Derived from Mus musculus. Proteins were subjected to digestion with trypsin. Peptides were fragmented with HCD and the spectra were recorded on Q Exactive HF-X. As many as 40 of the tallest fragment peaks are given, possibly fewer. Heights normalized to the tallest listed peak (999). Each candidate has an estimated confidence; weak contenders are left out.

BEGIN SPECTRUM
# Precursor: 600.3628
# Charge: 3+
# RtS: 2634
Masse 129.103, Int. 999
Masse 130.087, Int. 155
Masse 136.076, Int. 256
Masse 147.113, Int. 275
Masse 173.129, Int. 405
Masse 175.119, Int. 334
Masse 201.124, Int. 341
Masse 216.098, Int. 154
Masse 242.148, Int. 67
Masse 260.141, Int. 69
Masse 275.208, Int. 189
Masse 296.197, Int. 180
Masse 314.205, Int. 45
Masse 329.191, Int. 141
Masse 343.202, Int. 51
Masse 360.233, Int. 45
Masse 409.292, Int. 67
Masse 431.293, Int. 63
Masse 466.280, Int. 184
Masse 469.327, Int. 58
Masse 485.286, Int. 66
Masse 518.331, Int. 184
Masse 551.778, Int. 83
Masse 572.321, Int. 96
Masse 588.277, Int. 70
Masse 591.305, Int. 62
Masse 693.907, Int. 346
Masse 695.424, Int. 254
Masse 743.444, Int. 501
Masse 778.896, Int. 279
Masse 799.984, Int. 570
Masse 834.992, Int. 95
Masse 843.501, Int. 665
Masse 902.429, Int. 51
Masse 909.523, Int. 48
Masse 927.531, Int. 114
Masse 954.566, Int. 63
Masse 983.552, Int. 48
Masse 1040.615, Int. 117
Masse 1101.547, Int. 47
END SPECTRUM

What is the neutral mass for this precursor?
It comes to 1798.067 Da, via (m/z − 1.00728) × 3.

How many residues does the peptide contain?
17 amino acid residues.

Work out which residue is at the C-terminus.
Lysine (K)

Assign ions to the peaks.
y1-H2O (129.103), y1-NH3 (130.087), y1 (147.113), a2 (173.129), b2 (201.124), internal QS (216.098), y2 (275.208), b3-H2O (296.197), b3 (314.205), y5 (518.331), y13²⁺ (693.907), b7 (743.444), y15²⁺ (799.984), y16-NH3²⁺ (834.992), y16²⁺ (843.501), b9-H2O (909.523), b9 (927.531), b10 (1040.615)

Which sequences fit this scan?
LSLVSRSPSLLQSGVKK
Assignment confidence: 0.99